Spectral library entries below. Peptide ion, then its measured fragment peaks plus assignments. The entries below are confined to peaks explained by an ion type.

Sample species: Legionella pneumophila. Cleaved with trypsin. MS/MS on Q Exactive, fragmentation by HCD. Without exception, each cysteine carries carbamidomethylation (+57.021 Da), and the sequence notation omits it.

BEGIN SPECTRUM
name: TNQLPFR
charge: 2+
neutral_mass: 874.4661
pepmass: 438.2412
| m/e | RelativeIntensity | annotation |
| ---: | ---: | ---: |
| 101.071 | 0.16 | immonium Q |
| 120.081 | 0.10 | immonium F |
| 175.119 | 0.28 | y1 |
| 199.072 | 0.11 | b2-NH3 |
| 216.098 | 0.25 | b2 |
| 327.130 | 0.12 | b3-NH3 |
| 344.157 | 0.13 | b3 |
| 402.214 | 0.11 | y3-NH3 |
| 419.240 | 1.00 | y3 |
| 532.325 | 0.38 | y4 |
| 643.355 | 0.08 | y5-NH3 |
| 660.383 | 0.48 | y5 |
END SPECTRUM
Match probability: 0.95

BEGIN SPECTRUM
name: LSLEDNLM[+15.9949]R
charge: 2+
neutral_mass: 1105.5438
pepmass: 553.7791
| m/e | RelativeIntensity | annotation |
| ---: | ---: | ---: |
| 102.055 | 0.13 | immonium E |
| 173.129 | 1.00 | a2 |
| 175.119 | 0.29 | y1 |
| 183.113 | 0.26 | b2-H2O |
| 200.139 | 0.39 | int(NL-CO) |
| 201.123 | 0.80 | b2 |
| 215.139 | 0.34 | int(LE-CO) |
| 228.134 | 0.11 | int(NL) |
| 243.134 | 0.24 | int(LE) |
| 296.197 | 0.27 | b3-H2O |
| 485.283 | 0.24 | y4-CH4SO |
| 549.285 | 0.23 | y4 |
| 600.310 | 0.44 | y5-CH4SO |
| 664.309 | 0.77 | y5 |
| 729.353 | 0.70 | y6-CH4SO |
| 775.340 | 0.13 | y6-H2O |
| 793.351 | 0.86 | y6 |
| 842.437 | 0.57 | y7-CH4SO |
| 906.436 | 0.47 | y7 |
| 929.469 | 0.44 | y8-CH4SO |
| 993.467 | 0.54 | y8 |
END SPECTRUM
Match probability: 0.99

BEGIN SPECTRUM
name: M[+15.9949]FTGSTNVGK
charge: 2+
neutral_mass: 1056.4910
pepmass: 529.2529
| m/e | RelativeIntensity | annotation |
| ---: | ---: | ---: |
| 120.081 | 0.10 | immonium F |
| 129.102 | 0.37 | y1-H2O |
| 130.086 | 0.10 | y1-NH3 |
| 147.113 | 0.20 | y1 |
| 186.124 | 0.13 | y2-H2O |
| 204.134 | 0.55 | y2 |
| 231.113 | 0.41 | b2-CH4SO |
| 267.116 | 1.00 | a2 |
| 295.111 | 0.56 | b2 |
| 303.203 | 0.17 | y3 |
| 332.160 | 0.10 | b3-CH4SO |
| 396.158 | 0.13 | b3 |
| 400.219 | 0.04 | y4-NH3 |
| 417.245 | 0.09 | y4 |
| 497.254 | 0.11 | precursor-CH4SO++ |
| 518.293 | 0.04 | y5 |
| 605.326 | 0.09 | y6 |
| 662.347 | 0.65 | y7 |
| 745.384 | 0.22 | y8-H2O |
| 763.395 | 0.81 | y8 |
| 910.464 | 0.14 | y9 |
END SPECTRUM
Match probability: 0.99

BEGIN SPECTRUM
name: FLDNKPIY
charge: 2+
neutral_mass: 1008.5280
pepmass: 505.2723
| m/e | RelativeIntensity | annotation |
| ---: | ---: | ---: |
| 120.081 | 1.00 | immonium F |
| 136.076 | 0.17 | immonium Y |
| 182.081 | 0.19 | y1 |
| 183.149 | 0.45 | int(PI-CO) |
| 211.144 | 0.71 | int(PI) |
| 233.165 | 0.59 | a2 |
| 261.160 | 0.09 | b2 |
| 295.165 | 0.26 | y2 |
| 358.172 | 0.04 | int(DNK) |
| 392.218 | 0.21 | y3 |
| 520.314 | 0.04 | y4 |
| 634.356 | 0.06 | y5 |
| 749.383 | 0.15 | y6 |
| 862.468 | 0.05 | y7 |
END SPECTRUM
Match probability: 0.99

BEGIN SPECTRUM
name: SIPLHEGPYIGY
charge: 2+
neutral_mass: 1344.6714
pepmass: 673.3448
| m/e | RelativeIntensity | annotation |
| ---: | ---: | ---: |
| 110.072 | 0.06 | immonium H |
| 136.076 | 0.29 | immonium Y |
| 171.113 | 0.06 | int(IG) |
| 173.129 | 1.00 | a2 |
| 182.081 | 0.50 | y1 |
| 201.123 | 0.21 | b2 |
| 221.092 | 0.07 | y2-H2O |
| 239.103 | 0.59 | y2 |
| 348.203 | 0.07 | int(PLH) |
| 352.187 | 0.07 | y3 |
| 477.246 | 0.13 | int(PLHE) |
| 534.268 | 0.09 | int(PLHEG) |
| 677.362 | 0.06 | b6 |
| 734.384 | 0.04 | b7 |
| 935.424 | 0.05 | y8 |
| 976.489 | 0.05 | b9-H2O |
| 994.500 | 0.21 | b9 |
| 1107.583 | 0.09 | b10 |
| 1145.564 | 0.31 | y10 |
END SPECTRUM
Match probability: 0.99